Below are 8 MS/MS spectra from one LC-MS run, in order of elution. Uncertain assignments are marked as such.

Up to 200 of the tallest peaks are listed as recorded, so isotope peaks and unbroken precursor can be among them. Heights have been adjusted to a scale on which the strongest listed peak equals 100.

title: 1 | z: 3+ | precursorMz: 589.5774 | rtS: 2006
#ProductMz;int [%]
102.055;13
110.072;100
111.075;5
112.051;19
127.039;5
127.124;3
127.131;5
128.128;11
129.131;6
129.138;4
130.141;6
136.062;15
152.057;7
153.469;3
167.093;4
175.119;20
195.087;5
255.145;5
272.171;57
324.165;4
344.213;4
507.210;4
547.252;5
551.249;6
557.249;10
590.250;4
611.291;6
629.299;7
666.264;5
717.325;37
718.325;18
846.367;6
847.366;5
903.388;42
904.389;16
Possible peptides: {"[TMT6plex]-NEEDEGHSNSS[Phospho]PR": 0.85, "[TMT6plex]-NEEDEGHS[Phospho]NSSPR": 0.10, "[TMT6plex]-NEEDEGHSNS[Phospho]SPR": 0.05}
Assignments (first sequence): immonium E at 102.055; immonium H at 110.072; immonium H M+1 at 111.075; tag reporter at 127.124; tag reporter at 127.131; tag reporter at 128.128; tag reporter at 129.131; tag reporter at 129.138; tag reporter at 130.141; internal-GH-CO at 167.093; y1 at 175.119; internal-GH at 195.087; y2-NH3 at 255.145; y2 at 272.171; b1 at 344.213; y6-H3PO4 at 629.299; b4 at 717.325; b4 M+1 at 718.325; b5 at 846.367; b5 M+1 at 847.366; b6 at 903.388; b6 M+1 at 904.389

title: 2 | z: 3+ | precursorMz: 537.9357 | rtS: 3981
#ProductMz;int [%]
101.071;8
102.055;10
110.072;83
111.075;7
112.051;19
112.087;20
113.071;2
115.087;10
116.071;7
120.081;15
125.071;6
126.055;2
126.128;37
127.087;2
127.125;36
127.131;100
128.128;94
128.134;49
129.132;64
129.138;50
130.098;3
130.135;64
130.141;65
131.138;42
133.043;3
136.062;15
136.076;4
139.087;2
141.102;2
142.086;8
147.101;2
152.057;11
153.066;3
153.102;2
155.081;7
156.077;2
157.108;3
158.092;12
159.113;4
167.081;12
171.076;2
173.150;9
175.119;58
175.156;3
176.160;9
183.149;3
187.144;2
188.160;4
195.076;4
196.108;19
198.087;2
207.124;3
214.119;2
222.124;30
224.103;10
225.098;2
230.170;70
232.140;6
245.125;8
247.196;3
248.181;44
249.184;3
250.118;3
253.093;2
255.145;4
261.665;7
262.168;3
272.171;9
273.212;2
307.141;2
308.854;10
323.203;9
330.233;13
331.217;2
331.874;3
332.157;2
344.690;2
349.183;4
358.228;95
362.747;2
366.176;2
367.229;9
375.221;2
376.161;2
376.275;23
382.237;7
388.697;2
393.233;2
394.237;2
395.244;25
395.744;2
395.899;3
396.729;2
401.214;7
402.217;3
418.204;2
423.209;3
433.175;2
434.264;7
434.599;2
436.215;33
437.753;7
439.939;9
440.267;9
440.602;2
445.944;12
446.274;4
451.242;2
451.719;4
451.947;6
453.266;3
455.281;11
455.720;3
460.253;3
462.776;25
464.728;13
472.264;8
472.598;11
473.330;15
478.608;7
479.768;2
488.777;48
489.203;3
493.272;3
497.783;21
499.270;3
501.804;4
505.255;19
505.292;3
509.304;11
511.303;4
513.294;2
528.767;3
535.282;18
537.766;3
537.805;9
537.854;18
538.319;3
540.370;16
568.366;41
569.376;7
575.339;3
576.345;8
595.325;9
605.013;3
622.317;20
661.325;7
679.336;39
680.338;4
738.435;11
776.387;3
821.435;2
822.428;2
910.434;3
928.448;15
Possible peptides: {"[TMT6plex]-QPLTS[Phospho]PGSVSSSR": 0.95, "[TMT6plex]-QPLT[Phospho]SPGSVSSSR": 0.05}
Assignments (first sequence): immonium Q at 101.071; immonium R-NH3 at 112.087; tag reporter at 126.128; tag reporter at 127.125; tag reporter at 127.131; tag reporter at 128.128; tag reporter at 128.134; tag reporter at 129.132; tag reporter at 129.138; tag reporter at 130.135; tag reporter at 130.141; tag reporter at 131.138; y1-H2O at 157.108; y1-NH3 at 158.092; y1 at 175.119; cleaved tag at 230.170; y2-NH3 at 245.125; a1 at 330.233; y3-NH3 at 332.157; y3 at 349.183; b1 at 358.228; y8++ at 388.697; y4-H2O at 418.204; y9-H3PO4++ at 423.209; y4 at 436.215; b2 at 455.281; y5 at 535.282; a3 at 540.370; b3 at 568.366; y6 at 622.317; y7-H2O at 661.325; y7 at 679.336; y7 M+1 at 680.338; b5-H3PO4 at 738.435; y8 at 776.387

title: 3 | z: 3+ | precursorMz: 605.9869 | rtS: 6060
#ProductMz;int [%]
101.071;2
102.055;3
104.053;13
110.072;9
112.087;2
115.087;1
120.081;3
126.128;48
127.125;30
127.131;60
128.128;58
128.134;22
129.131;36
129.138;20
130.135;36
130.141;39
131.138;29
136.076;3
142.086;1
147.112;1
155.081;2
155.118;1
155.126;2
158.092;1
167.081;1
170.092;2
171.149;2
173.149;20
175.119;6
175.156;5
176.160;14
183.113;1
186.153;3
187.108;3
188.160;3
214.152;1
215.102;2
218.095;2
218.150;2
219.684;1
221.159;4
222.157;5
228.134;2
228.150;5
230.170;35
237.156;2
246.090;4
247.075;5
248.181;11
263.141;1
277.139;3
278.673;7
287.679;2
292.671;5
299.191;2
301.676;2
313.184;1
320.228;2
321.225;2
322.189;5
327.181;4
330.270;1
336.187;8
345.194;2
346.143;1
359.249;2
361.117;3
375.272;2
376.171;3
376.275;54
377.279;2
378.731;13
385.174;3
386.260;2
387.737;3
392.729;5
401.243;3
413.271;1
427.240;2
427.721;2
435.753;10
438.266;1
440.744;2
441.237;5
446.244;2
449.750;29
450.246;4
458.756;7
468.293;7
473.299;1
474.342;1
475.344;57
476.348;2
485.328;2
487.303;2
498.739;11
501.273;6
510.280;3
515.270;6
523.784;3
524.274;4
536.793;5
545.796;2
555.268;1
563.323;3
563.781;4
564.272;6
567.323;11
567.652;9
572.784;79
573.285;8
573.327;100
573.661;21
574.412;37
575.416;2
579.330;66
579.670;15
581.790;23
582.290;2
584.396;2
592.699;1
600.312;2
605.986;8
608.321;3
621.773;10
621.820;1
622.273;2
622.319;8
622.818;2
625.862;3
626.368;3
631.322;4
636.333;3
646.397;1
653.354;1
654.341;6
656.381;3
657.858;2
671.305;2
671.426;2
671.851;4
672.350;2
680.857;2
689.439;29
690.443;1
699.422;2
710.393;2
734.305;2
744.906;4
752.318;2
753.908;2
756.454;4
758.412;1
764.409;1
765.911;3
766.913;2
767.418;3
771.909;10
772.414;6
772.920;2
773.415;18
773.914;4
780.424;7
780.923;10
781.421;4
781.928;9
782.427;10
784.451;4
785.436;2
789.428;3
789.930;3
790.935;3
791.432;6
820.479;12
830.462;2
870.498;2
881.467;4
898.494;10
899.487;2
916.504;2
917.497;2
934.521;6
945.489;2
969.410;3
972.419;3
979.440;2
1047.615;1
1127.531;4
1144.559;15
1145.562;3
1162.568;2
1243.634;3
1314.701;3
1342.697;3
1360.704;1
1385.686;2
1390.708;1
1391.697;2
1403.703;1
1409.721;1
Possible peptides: {"[TMT6plex]-S[Phospho]RESLNMDVVK[TMT6plex]": 0.98}
Assignments: immonium E at 102.055; immonium M at 104.053; immonium R-NH3 at 112.087; tag reporter at 126.128; tag reporter at 127.125; tag reporter at 127.131; tag reporter at 128.128; tag reporter at 128.134; tag reporter at 129.131; tag reporter at 129.138; tag reporter at 130.135; tag reporter at 130.141; tag reporter at 131.138; internal-DV-CO at 187.108; internal-DV at 215.102; internal-NM-CO at 218.095; internal-LN at 228.134; b2-H3PO4++ at 228.150; cleaved tag at 230.170; internal-NM at 246.090; internal-MD at 247.075; b2++ at 277.139; b3-H3PO4++ at 292.671; b4-H3PO4++ at 336.187; internal-MDV at 346.143; y1-NH3 at 359.249; internal-NMD at 361.117; b4-H2O++ at 376.171; y1 at 376.275; y1 M+1 at 377.279; b4++ at 385.174; b5-H3PO4++ at 392.729; b6-H3PO4++ at 449.750; y6-H2O++ at 458.756; y2 at 475.344; y2 M+1 at 476.348; b6++ at 498.739; b7-H3PO4++ at 515.270; b8-H3PO4++ at 572.784; b8-H3PO4++ M+1 at 573.285; prec-H3PO4+++ at 573.327; prec-H3PO4+++ M+1 at 573.661; y3 at 574.412; y3 M+1 at 575.416; prec-NH3+++ at 600.312; prec+++ at 605.986; b8++ at 621.773; b8++ M+1 at 622.273; b9-H3PO4++ at 622.319; b9-H3PO4++ M+1 at 622.818; b9++ at 671.305; y4-H2O at 671.426; b10-H3PO4++ at 671.851; b10-H3PO4++ M+1 at 672.350; y4 at 689.439; y4 M+1 at 690.443; y10++ at 710.393; b4-NH3 at 752.318; b5-H3PO4 at 784.451; y5 at 820.479; b6-H3PO4 at 898.494; y6-H2O at 916.504; y6-NH3 at 917.497; y6 at 934.521; b6-NH3 at 979.440; y7 at 1047.615; b8-H3PO4 at 1144.559; b8-H3PO4 M+1 at 1145.562; b9-H3PO4 at 1243.634; b10-H3PO4 at 1342.697

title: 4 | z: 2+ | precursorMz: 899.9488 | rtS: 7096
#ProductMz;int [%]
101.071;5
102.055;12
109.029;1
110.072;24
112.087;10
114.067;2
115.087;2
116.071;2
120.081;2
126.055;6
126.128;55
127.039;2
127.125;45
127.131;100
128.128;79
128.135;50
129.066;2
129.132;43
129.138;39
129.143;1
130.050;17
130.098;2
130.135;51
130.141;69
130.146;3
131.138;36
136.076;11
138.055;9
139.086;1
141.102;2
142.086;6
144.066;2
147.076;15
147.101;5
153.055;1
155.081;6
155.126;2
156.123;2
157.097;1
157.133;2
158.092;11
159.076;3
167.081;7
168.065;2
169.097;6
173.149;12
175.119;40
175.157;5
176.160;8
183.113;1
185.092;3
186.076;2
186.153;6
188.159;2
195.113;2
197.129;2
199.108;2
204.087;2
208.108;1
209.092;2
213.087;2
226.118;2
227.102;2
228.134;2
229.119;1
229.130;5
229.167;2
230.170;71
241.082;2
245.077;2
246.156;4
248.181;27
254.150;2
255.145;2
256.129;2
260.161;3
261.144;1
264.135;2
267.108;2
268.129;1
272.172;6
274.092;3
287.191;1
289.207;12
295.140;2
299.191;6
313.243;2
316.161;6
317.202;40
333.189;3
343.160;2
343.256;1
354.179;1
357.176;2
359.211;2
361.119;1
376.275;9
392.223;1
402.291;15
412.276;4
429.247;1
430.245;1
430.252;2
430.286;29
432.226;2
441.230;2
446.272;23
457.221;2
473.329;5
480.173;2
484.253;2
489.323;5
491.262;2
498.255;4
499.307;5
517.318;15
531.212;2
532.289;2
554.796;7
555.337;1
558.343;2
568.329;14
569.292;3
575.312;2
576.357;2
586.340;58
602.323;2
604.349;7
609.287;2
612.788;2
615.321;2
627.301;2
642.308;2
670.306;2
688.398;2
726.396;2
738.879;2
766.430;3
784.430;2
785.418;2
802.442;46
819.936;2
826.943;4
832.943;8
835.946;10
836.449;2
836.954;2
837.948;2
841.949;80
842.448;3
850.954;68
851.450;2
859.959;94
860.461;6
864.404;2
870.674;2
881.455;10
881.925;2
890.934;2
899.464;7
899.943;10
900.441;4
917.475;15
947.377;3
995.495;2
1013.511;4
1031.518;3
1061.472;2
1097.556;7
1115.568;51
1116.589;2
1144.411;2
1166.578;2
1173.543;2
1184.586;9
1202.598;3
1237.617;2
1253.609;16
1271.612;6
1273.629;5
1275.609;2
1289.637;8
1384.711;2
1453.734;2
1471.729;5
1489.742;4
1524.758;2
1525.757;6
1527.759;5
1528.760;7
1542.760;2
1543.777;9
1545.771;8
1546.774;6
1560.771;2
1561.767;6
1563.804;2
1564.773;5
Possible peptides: {"[TMT6plex]-SLSS[Phospho]PTDNLELSAR": 0.95}
Assignments: immonium E at 102.055; immonium R-NH3 at 112.087; tag reporter at 126.128; tag reporter at 127.125; tag reporter at 127.131; tag reporter at 128.128; tag reporter at 128.135; tag reporter at 129.132; tag reporter at 129.138; tag reporter at 129.143; tag reporter at 130.135; tag reporter at 130.141; tag reporter at 130.146; tag reporter at 131.138; y1-NH3 at 158.092; internal-SA at 159.076; y1 at 175.119; internal-PT at 199.108; internal-NL at 228.134; y2-NH3 at 229.130; cleaved tag at 230.170; y2 at 246.156; a1 at 289.207; y3-NH3 at 316.161; b1 at 317.202; y3 at 333.189; internal-DNL at 343.160; internal-NLE at 357.176; a2 at 402.291; b2-H2O at 412.276; y4-NH3 at 429.247; b2 at 430.286; y4 at 446.272; a3 at 489.323; b3-H2O at 499.307; b3 at 517.318; y5 at 575.312; b4-H3PO4 at 586.340; internal-PTDNLE at 670.306; y6 at 688.398; y7-NH3 at 785.418; y7 at 802.442; prec-H3PO4++ at 850.954; prec-H3PO4++ M+1 at 851.450; b6-H2O at 864.404; prec-H2O++ at 890.934; prec++ at 899.943; prec++ M+1 at 900.441; y8 at 917.475; b8-H3PO4 at 1013.511; y10-H2O at 1097.556; y10 at 1115.568; y11-H3PO4 at 1184.586; y12-H3PO4 at 1271.612; y13-H3PO4 at 1384.711

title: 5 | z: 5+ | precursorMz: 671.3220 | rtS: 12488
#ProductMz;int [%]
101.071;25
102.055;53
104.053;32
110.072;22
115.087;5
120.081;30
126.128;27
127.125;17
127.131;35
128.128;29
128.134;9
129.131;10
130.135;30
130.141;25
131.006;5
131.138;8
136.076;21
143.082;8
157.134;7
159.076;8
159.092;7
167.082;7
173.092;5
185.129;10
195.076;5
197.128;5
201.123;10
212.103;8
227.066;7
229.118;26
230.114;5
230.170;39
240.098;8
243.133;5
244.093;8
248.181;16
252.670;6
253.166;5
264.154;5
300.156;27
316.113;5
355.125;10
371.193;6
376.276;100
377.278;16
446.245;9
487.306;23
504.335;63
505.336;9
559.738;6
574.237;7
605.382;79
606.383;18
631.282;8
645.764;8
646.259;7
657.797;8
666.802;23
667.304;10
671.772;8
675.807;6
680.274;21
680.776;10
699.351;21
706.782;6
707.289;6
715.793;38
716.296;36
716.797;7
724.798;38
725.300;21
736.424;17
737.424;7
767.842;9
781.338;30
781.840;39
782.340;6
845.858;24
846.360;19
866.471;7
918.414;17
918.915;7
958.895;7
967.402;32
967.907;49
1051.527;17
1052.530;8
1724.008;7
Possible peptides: {"[TMT6plex]-SEPSS[Phospho]PDHGSSAIEQDLAALDAEMTQK[TMT6plex]": 0.60, "[TMT6plex]-SEPS[Phospho]SPDHGSSAIEQDLAALDAEMTQK[TMT6plex]": 0.30}
Assignments (first sequence): immonium Q at 101.071; immonium E at 102.055; immonium M at 104.053; immonium H at 110.072; internal-AA-CO at 115.087; tag reporter at 126.128; tag reporter at 127.125; tag reporter at 127.131; tag reporter at 128.128; tag reporter at 128.134; tag reporter at 129.131; tag reporter at 130.135; tag reporter at 130.141; tag reporter at 131.138; internal-AA at 143.082; internal-AI-CO at 157.134; internal-SA at 159.076; internal-AI at 185.129; internal-DL-CO at 201.123; internal-TQ-H2O at 212.103; internal-DL at 229.118; internal-TQ at 230.114; cleaved tag at 230.170; internal-IE at 243.133; internal-QD at 244.093; y2++ at 252.670; internal-DLA at 300.156; internal-DAE at 316.113; internal-IEQ at 371.193; y1 at 376.276; y1 M+1 at 377.278; b2 at 446.245; y2-NH3 at 487.306; y2 at 504.335; y2 M+1 at 505.336; y3 at 605.382; y3 M+1 at 606.383; b10++ at 645.764; b10++ M+1 at 646.259; b12-H3PO4++ at 675.807; b11-H2O++ at 680.274; b11-H2O++ M+1 at 680.776; b5-H3PO4 at 699.351; b12-H2O++ at 715.793; b12-H2O++ M+1 at 716.296; b12-H2O++ M+2 at 716.797; b12++ at 724.798; b12++ M+1 at 725.300; y4 at 736.424; y4 M+1 at 737.424; b13++ at 781.338; b13++ M+1 at 781.840; b13++ M+2 at 782.340; b14++ at 845.858; b14++ M+1 at 846.360; b16-H3PO4++ at 918.414; b16-H3PO4++ M+1 at 918.915; b16-NH3++ at 958.895; b16++ at 967.402; b16++ M+1 at 967.907; y7 at 1051.527; y7 M+1 at 1052.530

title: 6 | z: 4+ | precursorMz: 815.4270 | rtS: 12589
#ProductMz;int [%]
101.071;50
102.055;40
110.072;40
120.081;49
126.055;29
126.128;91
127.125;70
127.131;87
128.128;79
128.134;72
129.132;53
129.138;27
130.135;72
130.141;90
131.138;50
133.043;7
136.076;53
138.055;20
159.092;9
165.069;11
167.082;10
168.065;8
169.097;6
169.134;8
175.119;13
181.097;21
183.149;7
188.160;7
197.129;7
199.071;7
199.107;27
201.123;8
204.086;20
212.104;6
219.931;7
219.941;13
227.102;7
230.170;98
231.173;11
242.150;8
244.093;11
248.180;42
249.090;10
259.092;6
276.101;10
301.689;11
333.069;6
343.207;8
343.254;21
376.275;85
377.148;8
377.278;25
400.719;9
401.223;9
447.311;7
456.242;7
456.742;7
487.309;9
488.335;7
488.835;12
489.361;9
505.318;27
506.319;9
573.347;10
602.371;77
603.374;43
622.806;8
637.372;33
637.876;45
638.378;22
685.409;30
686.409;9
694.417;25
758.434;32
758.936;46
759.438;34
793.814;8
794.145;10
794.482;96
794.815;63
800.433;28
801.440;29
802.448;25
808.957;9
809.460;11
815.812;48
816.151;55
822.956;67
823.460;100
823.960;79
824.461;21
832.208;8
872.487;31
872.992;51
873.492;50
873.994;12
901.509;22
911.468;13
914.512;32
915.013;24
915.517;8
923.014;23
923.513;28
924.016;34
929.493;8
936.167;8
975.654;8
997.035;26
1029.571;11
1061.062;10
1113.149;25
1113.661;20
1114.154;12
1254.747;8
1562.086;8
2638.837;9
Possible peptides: {"[TMT6plex]-ITELDK[TMT6plex]DLEEVTM[Oxidation]QLQDT[Phospho]PEK[TMT6plex]": 0.99}
Assignments: immonium Q at 101.071; immonium E at 102.055; tag reporter at 126.128; tag reporter at 127.125; tag reporter at 127.131; tag reporter at 128.128; tag reporter at 128.134; tag reporter at 129.132; tag reporter at 129.138; tag reporter at 130.135; tag reporter at 130.141; tag reporter at 131.138; cleaved tag at 230.170; cleaved tag M+1 at 231.173; y3++ at 301.689; y4-H3PO4++ at 343.207; b1 at 343.254; y1 at 376.275; internal-TM[Oxidation]Q at 377.148; y1 M+1 at 377.278; y5-H3PO4++ at 400.719; y2-H2O at 487.309; y2 at 505.318; y2 M+1 at 506.319; b3 at 573.347; y3 at 602.371; y3 M+1 at 603.374; b7++ at 637.372; b7++ M+1 at 637.876; b7++ M+2 at 638.378; y4-H3PO4 at 685.409; y4-H3PO4 M+1 at 686.409; b9++ at 758.434; b9++ M+1 at 758.936; b9++ M+2 at 759.438; y5-H3PO4 at 800.433; y5-H3PO4 M+1 at 801.440; y5-H3PO4 M+2 at 802.448; b10++ at 822.956; b10++ M+1 at 823.460; b10++ M+2 at 823.960; b10++ M+3 at 824.461; b11++ at 872.487; b11++ M+1 at 872.992; b11++ M+2 at 873.492; b11++ M+3 at 873.994; b12++ at 923.014; b12++ M+1 at 923.513; b12++ M+2 at 924.016

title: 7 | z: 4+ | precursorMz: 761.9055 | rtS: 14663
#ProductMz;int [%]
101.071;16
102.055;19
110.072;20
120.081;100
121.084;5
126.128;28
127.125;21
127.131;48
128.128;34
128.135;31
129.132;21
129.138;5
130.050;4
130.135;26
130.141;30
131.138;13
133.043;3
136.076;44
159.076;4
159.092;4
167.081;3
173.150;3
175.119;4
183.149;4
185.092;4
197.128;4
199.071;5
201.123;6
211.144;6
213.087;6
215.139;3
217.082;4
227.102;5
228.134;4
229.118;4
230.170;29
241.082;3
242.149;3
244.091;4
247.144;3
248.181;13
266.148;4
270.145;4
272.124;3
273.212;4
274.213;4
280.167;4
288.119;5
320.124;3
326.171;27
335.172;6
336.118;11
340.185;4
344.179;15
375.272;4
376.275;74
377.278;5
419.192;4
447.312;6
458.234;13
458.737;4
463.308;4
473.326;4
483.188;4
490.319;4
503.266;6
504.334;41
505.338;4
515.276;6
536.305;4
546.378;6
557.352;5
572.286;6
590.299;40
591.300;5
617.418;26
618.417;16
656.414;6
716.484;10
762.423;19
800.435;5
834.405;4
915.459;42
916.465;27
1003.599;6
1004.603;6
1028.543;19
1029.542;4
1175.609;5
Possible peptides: {"[TMT6plex]-ASDSPIDLFYGDFVGDISEAVIQK[TMT6plex]": 0.90}
Assignments: immonium Q at 101.071; immonium E at 102.055; immonium F at 120.081; immonium F M+1 at 121.084; tag reporter at 126.128; tag reporter at 127.125; tag reporter at 127.131; tag reporter at 128.128; tag reporter at 128.135; tag reporter at 129.132; tag reporter at 129.138; tag reporter at 130.135; tag reporter at 130.141; tag reporter at 131.138; immonium Y at 136.076; internal-SP-H2O at 167.081; internal-PI-CO at 183.149; internal-SP at 185.092; internal-SE-H2O at 199.071; internal-IS at 201.123; internal-PI at 211.144; internal-SE at 217.082; internal-ID at 229.118; cleaved tag at 230.170; internal-IQ at 242.149; internal-FV at 247.144; internal-VGD at 272.124; a1 at 273.212; internal-SEA at 288.119; internal-GDF at 320.124; internal-PID at 326.171; internal-YGD at 336.118; y1 at 376.275; y1 M+1 at 377.278; internal-GDFV at 419.192; internal-FYGD at 483.188; b3 at 503.266; y2 at 504.334; y2 M+1 at 505.338; b4-H2O at 572.286; b4 at 590.299; b4 M+1 at 591.300; y3 at 617.418; y3 M+1 at 618.417; y4 at 716.484; b6 at 800.435; b7 at 915.459; b7 M+1 at 916.465; y7 at 1003.599; y7 M+1 at 1004.603; b8 at 1028.543; b8 M+1 at 1029.542; b9 at 1175.609

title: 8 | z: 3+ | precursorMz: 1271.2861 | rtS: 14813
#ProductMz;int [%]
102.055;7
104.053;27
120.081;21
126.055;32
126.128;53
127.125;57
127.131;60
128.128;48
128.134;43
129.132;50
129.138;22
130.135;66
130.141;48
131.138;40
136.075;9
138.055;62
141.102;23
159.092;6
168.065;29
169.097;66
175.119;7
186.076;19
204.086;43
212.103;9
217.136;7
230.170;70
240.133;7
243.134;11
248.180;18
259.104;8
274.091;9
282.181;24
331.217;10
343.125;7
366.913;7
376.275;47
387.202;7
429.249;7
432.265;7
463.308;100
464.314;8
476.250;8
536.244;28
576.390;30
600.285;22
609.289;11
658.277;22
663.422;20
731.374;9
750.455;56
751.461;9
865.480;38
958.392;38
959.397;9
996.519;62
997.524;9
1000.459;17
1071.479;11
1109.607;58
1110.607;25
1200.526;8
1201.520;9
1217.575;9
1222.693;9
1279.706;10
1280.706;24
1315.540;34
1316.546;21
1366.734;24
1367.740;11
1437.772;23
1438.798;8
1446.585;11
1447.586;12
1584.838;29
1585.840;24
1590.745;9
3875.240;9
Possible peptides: {"[TMT6plex]-TTTS[Phospho]EELEDMLESGNPAIFASGIIMDSSISK[TMT6plex]": 0.55, "[TMT6plex]-TTT[Phospho]SEELEDMLESGNPAIFASGIIMDSSISK[TMT6plex]": 0.40}
Assignments (first sequence): immonium E at 102.055; immonium M at 104.053; immonium F at 120.081; tag reporter at 126.128; tag reporter at 127.125; tag reporter at 127.131; tag reporter at 128.128; tag reporter at 128.134; tag reporter at 129.132; tag reporter at 129.138; tag reporter at 130.135; tag reporter at 130.141; tag reporter at 131.138; internal-PA-CO at 141.102; internal-PA at 169.097; internal-NP at 212.103; cleaved tag at 230.170; internal-EL at 243.134; internal-SGN at 259.104; internal-PAI at 282.181; b1 at 331.217; y1 at 376.275; internal-PAIF at 429.249; b2 at 432.265; y2 at 463.308; y2 M+1 at 464.314; y3 at 576.390; y4 at 663.422; b5-H3PO4 at 731.374; y5 at 750.455; y5 M+1 at 751.461; y6 at 865.480; b6 at 958.392; b6 M+1 at 959.397; y7 at 996.519; y7 M+1 at 997.524; b7 at 1071.479; y8 at 1109.607; y8 M+1 at 1110.607; b8 at 1200.526; b8 M+1 at 1201.520; b9-H3PO4 at 1217.575; y9 at 1222.693; y10 at 1279.706; b9 at 1315.540; b9 M+1 at 1316.546; y11 at 1366.734; y11 M+1 at 1367.740; y12 at 1437.772; b10 at 1446.585; b10 M+1 at 1447.586; y13 at 1584.838; y13 M+1 at 1585.840; b12-H3PO4 at 1590.745

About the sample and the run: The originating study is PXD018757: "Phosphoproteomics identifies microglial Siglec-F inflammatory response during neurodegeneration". The biological material was derived from Mus musculus. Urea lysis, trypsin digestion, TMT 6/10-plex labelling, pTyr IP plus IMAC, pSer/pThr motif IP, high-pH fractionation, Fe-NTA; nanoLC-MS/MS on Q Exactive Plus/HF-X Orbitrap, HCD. Proteins were digested with trypsin. Ion dissociation was performed by HCD.